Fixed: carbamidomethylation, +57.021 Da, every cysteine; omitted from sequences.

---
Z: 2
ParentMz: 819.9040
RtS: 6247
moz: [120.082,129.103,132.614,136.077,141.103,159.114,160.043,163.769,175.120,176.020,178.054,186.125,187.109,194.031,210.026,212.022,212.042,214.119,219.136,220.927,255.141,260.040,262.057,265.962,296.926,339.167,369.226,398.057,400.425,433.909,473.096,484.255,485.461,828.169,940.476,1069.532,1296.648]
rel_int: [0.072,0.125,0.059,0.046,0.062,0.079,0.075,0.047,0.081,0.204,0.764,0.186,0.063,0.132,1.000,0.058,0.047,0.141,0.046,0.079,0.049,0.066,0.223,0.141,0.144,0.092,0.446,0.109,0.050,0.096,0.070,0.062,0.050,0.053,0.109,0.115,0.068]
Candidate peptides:
#1 NVEGGLEIIDDDPPR: 0.99
Modifications: none
Elemental formula: C69H111N19O27
Error: +2.3 ppm
Explained intensity: 21%
Bond coverage: 6 of 14
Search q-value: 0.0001
Measured neutral mass: 1637.793 Da
Residues whose order the peaks leave open: N1-V2, G4-E7, I8-D11
Fragment annotation: 369.226 is y3; 186.125 is a2; 214.119 is b2; 940.476 is y8; 175.120 is y1; 1296.648 is y12; 484.255 is y4

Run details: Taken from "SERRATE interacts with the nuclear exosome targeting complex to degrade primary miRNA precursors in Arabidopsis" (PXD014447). The sample comes from Arabidopsis thaliana. Digestion was done with trypsin. Mass spectrometer used: Q Exactive.